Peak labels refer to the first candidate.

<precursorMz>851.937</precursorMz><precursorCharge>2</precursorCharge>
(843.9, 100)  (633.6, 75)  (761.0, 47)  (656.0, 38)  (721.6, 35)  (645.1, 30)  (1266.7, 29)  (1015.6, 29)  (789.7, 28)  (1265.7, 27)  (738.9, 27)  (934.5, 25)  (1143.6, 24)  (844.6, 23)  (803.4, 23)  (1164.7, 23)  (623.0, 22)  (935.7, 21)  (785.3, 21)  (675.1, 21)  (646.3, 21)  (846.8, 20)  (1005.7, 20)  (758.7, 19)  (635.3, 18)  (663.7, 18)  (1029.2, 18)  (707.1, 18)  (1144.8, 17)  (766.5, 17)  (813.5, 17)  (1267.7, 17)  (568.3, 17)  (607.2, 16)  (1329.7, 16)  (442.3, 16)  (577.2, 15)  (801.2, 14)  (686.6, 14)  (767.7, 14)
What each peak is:
* 813.5 = y7
* 1015.6 = y9
* 1143.6 = y10
* 1329.7 = y12
* 738.9 = y13 2+
* 803.4 = b7
* 785.3 = b7-H2O
* 843.9 = p-NH3 2+
* 1144.8 = y10 isotope
Suggested sequence: LLM(ox)ADQDSPLDLTVR
Est. probability: 0.90
Elemental formula: C72H123N19O26S
Explained intensity: 27%
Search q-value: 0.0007
Source protein: Ligand-dependent corepressor (LCOR, Q96JN0)
Residues: 56-70
Protein's organism: Homo sapiens

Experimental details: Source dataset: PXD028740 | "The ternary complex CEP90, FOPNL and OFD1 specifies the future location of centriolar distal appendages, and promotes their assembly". Sample source (organism): Homo sapiens. Experimental condition: strain: HEK293 Flp-In T-REx; material: centrosome-nucleus complexes; extract: streptavidin pull-down (BioID). Cleaved with trypsin. Instrument: Orbitrap Fusion, CID. Fragments were measured at unit resolution, so match them within 0.5 m/z.